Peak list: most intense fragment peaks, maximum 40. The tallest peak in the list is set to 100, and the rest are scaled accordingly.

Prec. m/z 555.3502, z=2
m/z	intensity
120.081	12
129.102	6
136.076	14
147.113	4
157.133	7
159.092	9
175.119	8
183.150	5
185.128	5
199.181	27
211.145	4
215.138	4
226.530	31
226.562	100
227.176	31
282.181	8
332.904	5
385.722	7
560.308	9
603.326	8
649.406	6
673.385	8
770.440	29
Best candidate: LLLPLAVENK [very high, 99%]
Chemical formula: C52H92N12O14; Calculated mass: 1108.6856 Da; Error: +0.2 ppm; Explained intensity: 37%; Cleavages seen: 5 of 9; Measured neutral mass: 1108.686 Da
Matched peaks: 129.102 (y1-H2O), 147.113 (y1), 199.181 (a2), 227.176 (b2), 282.181 (PLA internal), 385.722 (y7^2+), 560.308 (y5), 673.385 (y6), 770.440 (y7)

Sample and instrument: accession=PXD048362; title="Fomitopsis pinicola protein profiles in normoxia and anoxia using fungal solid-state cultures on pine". This one is from Fomitopsis pinicola. Protein digestion was performed with trypsin. Recorded on Orbitrap Exploris 480.